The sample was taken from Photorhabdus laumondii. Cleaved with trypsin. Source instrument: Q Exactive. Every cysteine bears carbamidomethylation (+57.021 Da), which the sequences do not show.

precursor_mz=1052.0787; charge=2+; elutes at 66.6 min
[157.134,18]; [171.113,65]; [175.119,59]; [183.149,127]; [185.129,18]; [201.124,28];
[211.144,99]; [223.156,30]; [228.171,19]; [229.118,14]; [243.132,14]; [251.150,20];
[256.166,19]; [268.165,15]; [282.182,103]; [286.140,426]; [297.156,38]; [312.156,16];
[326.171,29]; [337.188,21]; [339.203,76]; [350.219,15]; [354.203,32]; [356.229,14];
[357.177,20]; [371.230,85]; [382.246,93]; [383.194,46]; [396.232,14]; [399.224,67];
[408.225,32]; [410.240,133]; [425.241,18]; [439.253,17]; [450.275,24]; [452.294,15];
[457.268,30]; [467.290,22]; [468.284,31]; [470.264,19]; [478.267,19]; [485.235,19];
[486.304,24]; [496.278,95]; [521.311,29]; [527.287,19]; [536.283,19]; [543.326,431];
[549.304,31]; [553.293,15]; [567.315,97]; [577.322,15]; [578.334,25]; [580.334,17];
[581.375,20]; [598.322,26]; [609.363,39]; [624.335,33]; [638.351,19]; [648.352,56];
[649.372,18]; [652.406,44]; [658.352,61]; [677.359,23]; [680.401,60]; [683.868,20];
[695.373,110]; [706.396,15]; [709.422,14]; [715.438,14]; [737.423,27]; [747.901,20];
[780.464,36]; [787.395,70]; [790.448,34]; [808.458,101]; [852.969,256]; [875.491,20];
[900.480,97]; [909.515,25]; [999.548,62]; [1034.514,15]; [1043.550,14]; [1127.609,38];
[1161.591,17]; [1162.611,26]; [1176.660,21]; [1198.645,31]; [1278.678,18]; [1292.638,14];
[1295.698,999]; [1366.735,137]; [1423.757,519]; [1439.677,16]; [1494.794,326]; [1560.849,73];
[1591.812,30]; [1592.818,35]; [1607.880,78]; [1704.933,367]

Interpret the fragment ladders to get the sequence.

With a charge of 2+, the precursor at m/z 1052.0787 amounts to 2102.143 Da as a neutral molecule.

The y series is read from the C-terminus and starts from water plus a proton (19.018):
y1 175.119: +156.101 = R
y? 486.304: +311.185 = an unassigned stretch
y? 543.326: +57.022 = G
y? 658.352: +115.026 = D
y? 787.395: +129.043 = E
y? 900.480: +113.085 = L/I
y? 999.548: +99.068 = V
y? 1127.609: +128.061 = Q
y? 1198.645: +71.036 = A
y? 1295.698: +97.053 = P
y? 1366.735: +71.037 = A
y? 1423.757: +57.022 = G
y? 1494.794: +71.037 = A
y? 1607.880: +113.086 = L/I
y? 1704.933: +97.053 = P
Delta mass, final y ion to intact peptide (MH+): 398.22 = an unassigned stretch

From the N-terminus, the b series, with one proton (1.007) as its origin:
b2 171.113: +170.106 = a mass that would fit A + V, or G + L/I
b3 286.140: +115.027 = D
b4 399.224: +113.084 = L/I
b5 496.278: +97.054 = P
b6 609.363: +113.085 = L/I
b7 680.401: +71.038 = A
b8 737.423: +57.022 = G
b9 808.458: +71.035 = A

What the steps support is [170.106]DLPLAGAPAQVLEDG[311.185]R; they leave the rest open. Each L may be isoleucine.

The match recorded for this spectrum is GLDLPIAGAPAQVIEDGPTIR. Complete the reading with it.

The gap of 170.106 is GL, calculated 170.106.
The gap of 311.185 is PTI, calculated 311.185.
The whole peptide comes to 2102.137 Da, against 2102.143 measured.

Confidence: 99%
What each peak is: y1 +R at 175.12 | y4 +PTI at 486.30 | y5 +G at 543.33 | y6 +D at 658.35 | y7 +E at 787.40 | y8 +I at 900.48 | y9 +V at 999.55 | y10 +Q at 1127.61 | y11 +A at 1198.65 | y12 +P at 1295.70 | y12^2+ at 648.35 | y13 +A at 1366.74 | y13^2+ at 683.87 | y14 +G at 1423.76 | y15 +A at 1494.79 | y15^2+ at 747.90 | y16 +I at 1607.88 | y17 +P at 1704.93 | y17^2+ at 852.97 | y18^2+ +L at 909.52 | b2 +GL at 171.11 | b3 +D at 286.14 | b4 +L at 399.22 | b5 +P at 496.28 | b6 +I at 609.36 | b7 +A at 680.40 | b8 +G at 737.42 | b9 +A at 808.46 | y12-17 at 1278.68 | b5-18 at 478.27 | b9-18 at 790.45 | a4 at 371.23 | a5 at 468.28 | a6 at 581.38 | a7 at 652.41 | a8 at 709.42 | a9 at 780.46 | IA-28 internal at 157.13 | LP-28 internal at 183.15 | IA internal at 185.13 | LD-28 internal at 201.12 | LP internal at 211.14 | LD internal at 229.12 | IE internal at 243.13 | PIA internal at 282.18 | PAQ internal at 297.16 | DLP internal at 326.17 | PIAG internal at 339.20 | PIAGA internal at 410.24 | LDLP internal at 439.25 | QVIE internal at 470.26 | PAQVIE internal at 638.35